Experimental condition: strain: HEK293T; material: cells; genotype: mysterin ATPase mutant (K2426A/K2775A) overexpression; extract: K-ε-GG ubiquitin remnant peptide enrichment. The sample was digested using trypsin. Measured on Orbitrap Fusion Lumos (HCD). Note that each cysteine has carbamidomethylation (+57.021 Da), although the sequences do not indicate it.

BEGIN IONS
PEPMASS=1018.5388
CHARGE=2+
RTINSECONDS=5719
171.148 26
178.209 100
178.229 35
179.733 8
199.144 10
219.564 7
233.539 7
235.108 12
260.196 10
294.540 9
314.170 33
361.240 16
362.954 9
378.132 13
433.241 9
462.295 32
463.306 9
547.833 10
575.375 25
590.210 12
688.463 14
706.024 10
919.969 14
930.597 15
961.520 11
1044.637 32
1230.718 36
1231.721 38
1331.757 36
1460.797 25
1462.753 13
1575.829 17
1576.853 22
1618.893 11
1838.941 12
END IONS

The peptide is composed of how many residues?
It contains 16 residues.

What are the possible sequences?
VVDFDETWNK[+114.0429]LLTTIK 0.99

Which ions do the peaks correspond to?
260.196 [y2], 361.240 [y3], 462.295 [y4], 575.375 [y5], 688.463 [y6], 930.597 [y7], 1044.637 [y8], 1230.718 [y9], 1331.757 [y10], 1460.797 [y11], 1575.829 [y12], 199.144 [b2], 314.170 [b3], 171.148 [a2], 378.132 [int DFD], 1231.721 [y9 isotope]

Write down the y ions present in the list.
y2, y3, y4, y5, y6, y7, y8, y9, y10, y11 and y12.

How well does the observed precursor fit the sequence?
Against the calculated m/z of 1018.5386, the error is +0.2 ppm.

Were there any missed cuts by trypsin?
None were missed.

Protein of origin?
Cullin-2 (CUL2, Q13617), residues 7 to 22.